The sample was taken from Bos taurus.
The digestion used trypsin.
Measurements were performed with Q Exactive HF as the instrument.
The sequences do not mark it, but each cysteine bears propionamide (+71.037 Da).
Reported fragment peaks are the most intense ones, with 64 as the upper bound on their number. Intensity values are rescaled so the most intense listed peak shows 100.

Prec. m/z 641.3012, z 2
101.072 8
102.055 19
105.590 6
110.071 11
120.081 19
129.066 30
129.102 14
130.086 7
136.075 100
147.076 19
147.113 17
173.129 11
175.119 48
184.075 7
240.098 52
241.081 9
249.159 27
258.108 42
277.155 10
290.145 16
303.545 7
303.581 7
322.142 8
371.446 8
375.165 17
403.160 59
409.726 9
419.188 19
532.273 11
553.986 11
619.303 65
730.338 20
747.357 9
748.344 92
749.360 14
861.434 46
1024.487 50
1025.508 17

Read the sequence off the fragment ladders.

A neutral mass of 1280.588 Da follows from the precursor at m/z 641.3012 with charge 2+.

y series (read from the C-terminus; start 19.018, water plus a proton):
y1 175.119: +156.101 = R
y2 290.145: +115.026 = D
y3 419.188: +129.043 = E
y4 532.273: +113.085 = L/I
y5 619.303: +87.030 = S
y6 748.344: +129.041 = maybe E
y7 861.434: +113.090 = L/I
y8 1024.487: +163.053 = Y
Subtract the last y ion from the whole peptide (MH+): 257.11 = a gap consistent with A + W, or E + Q

Sequence with mass gaps: [257.11]YL[129.041]SLEDR. Leu and Ile weigh the same, so both are written L.

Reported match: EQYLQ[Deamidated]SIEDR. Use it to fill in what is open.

EQ accounts for the 257.11 gap (calc. 257.101).
Q[Deamidated] accounts for the 129.041 gap (calc. 129.043).
Whole peptide: calculated 1280.588 Da, measured 1280.588.

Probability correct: 0.99
Interpreted peaks: Q immonium = 101.072 | a1 = 102.055 | Y immonium = 136.075 | y1 = 175.119 | b2-H2O = 240.098 | b2-NH3 = 241.081 | int(YL-CO) = 249.159 | b2 = 258.108 | int(YL) = 277.155 | y2 = 290.145 | b3-H2O = 403.160 | y3 = 419.188 | y4 = 532.273 | y5 = 619.303 | y6-H2O = 730.338 | y6 = 748.344 | y7 = 861.434 | y8 = 1024.487